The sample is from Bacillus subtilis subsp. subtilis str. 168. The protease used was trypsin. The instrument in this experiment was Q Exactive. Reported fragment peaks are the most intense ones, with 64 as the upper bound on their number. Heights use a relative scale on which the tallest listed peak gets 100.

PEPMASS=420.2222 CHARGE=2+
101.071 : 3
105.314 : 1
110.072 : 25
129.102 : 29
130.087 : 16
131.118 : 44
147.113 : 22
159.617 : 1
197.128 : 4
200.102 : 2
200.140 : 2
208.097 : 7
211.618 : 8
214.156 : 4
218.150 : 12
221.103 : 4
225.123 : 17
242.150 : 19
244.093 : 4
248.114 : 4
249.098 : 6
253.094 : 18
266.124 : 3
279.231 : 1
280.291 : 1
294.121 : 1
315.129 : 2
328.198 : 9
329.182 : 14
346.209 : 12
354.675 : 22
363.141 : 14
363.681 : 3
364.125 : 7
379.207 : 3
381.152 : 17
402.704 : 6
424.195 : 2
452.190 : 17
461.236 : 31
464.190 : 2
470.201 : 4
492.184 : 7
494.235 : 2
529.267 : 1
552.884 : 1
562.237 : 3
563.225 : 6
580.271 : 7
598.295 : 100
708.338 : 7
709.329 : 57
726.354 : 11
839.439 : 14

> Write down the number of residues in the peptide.
7 residues.

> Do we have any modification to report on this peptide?
No, there is none to report.

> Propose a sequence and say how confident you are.
1. IQHDQAK: almost certain

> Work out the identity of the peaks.
147.113 -> y1; 218.150 -> y2; 346.209 -> y3; 461.236 -> y4; 598.295 -> y5; 726.354 -> y6; 363.681 -> y6^2; 242.150 -> b2; 379.207 -> b3; 494.235 -> b4; 129.102 -> y1-H2O; 130.087 -> y1-NH3; 200.140 -> y2-H2O; 328.198 -> y3-H2O; 329.182 -> y3-NH3; 708.338 -> y6-H2O; 709.329 -> y6-NH3; 354.675 -> y6-H2O^2; 225.123 -> b2-NH3; 214.156 -> a2; 839.439 -> parent; 200.102 -> int QA; 244.093 -> int DQ; 253.094 -> int HD; 266.124 -> int QH; 315.129 -> int DQA; 381.152 -> int QHD; 452.190 -> int HDQA; 101.071 -> imm(Q); 110.072 -> imm(H)

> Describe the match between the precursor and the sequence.
Compared with the calculated m/z (420.2221), the error amounts to +0.2 ppm.